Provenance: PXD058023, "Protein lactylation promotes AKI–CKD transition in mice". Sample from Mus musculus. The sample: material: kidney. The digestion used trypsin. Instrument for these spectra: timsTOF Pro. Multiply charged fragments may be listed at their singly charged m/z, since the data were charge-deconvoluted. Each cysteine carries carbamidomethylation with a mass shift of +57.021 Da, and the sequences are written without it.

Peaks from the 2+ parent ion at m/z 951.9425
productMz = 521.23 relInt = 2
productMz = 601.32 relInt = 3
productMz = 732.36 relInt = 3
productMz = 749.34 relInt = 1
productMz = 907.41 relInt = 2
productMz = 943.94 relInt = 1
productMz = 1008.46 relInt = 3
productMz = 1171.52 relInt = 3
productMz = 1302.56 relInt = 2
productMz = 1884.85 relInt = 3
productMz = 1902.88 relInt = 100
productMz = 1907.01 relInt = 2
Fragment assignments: y3 +CWR 521.23; y5 +LD 749.34; y7 +GT 907.41; y8 +T 1008.46; y9 +Y 1171.52; y10 +M 1302.56; b5 601.32; b6 +M 732.36; parent 1902.88
Candidate: K[+86.0368]GTDIMYTGTLDCWR (40%); none of these (60%)